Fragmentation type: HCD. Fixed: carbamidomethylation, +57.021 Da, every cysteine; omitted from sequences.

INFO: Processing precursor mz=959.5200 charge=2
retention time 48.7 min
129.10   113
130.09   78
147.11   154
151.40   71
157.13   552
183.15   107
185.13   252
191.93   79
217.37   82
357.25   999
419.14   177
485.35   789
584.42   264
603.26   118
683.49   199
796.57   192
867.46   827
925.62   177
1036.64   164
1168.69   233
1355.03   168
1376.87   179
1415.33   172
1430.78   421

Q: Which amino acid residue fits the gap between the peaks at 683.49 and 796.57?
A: The spacing of 113.08 matches leucine or isoleucine (L/I), whose residue mass is 113.08.

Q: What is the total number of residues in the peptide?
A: 17 residues in total.

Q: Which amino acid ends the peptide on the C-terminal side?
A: Lysine, written K.

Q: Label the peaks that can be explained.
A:
- 147.11: y1
- 357.25: y3
- 485.35: y4
- 584.42: y5
- 683.49: y6
- 796.57: y7
- 925.62: y8
- 1168.69: y10
- 1430.78: y12
- 867.46: y15²⁺
- 185.13: b2
- 603.26: b6
- 129.10: y1-H2O
- 130.09: y1-NH3
- 1036.64: y9-NH3
- 157.13: a2
- 419.14: int SSED

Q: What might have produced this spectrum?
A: AISSEDFDQELVVKPIK
Estimated confidence: 99%

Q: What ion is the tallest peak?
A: What appears at m/z 357.25 is y3, namely the last 3 residues (PIK), charge 1+.

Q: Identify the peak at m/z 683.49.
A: At m/z 683.49 the ion is y6, which denotes the last 6 residues (VVKPIK), charge 1+.